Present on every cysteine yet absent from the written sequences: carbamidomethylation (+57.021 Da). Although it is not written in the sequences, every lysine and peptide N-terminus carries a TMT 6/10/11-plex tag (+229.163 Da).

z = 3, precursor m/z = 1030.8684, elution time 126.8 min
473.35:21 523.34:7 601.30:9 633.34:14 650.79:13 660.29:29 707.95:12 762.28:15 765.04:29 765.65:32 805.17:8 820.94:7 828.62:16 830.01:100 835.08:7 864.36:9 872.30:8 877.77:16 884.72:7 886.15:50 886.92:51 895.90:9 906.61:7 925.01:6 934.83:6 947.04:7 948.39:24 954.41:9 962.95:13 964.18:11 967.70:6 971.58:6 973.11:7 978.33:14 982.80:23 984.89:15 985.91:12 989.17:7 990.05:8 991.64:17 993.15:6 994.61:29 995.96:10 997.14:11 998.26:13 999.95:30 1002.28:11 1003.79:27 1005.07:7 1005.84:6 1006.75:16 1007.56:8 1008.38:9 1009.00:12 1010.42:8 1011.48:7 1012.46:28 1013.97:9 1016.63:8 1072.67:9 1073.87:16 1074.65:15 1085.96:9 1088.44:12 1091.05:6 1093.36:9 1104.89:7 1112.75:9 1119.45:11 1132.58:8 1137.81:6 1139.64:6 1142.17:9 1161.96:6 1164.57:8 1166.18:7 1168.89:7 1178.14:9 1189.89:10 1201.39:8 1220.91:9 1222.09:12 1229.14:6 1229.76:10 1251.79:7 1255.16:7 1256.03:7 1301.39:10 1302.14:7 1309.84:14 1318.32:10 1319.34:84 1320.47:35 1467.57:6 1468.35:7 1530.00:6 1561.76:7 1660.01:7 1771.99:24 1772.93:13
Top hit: IKESEGVVNDELPNCWECPK
Conf.: 0.99
Alternative assignments: n/a
Modified residues: only the fixed ones | Chemical formula: C126[13C]12H219N30[15N]3O42S2 | Bond coverage: 12 of 19 | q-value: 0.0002 | Protein: Lysine-specific demethylase 2B (KDM2B, Q8NHM5) | Residues: 702-721 | Organism: Homo sapiens | Neutral mass: 3089.583 Da
Fragment ions: {"830.01": "b11²⁺", "1319.34": "y8", "886.92": "b12²⁺", "1320.47": "y8 isotope", "765.65": "b10²⁺", "660.29": "y8²⁺", "1771.99": "b12", "948.39": "y5", "473.35": "y2", "762.28": "y4", "633.34": "y3", "1309.84": "b18²⁺", "650.79": "b8²⁺", "1772.93": "b12 isotope", "707.95": "b9²⁺", "1088.44": "y16²⁺", "1229.76": "b17²⁺", "895.90": "y12²⁺", "601.30": "b7²⁺", "1561.76": "y10", "523.34": "b5²⁺", "820.94": "b11-H2O²⁺", "1530.00": "b10"}

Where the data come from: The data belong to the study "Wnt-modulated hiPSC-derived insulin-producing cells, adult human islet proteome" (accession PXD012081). The sample material stems from Homo sapiens. Conditions of this sample: run type: fraction series; material: hiPSC-derived pancreatic endocrine cells and adult pancreatic islets (mixed in TMT pool); extract: basic pH reversed-phase peptide fraction. Enzymatic digestion was performed using trypsin. The mass spectrometer used was Orbitrap Fusion, with CID as the fragmentation method. Fragment m/z values are accurate only to about 0.5.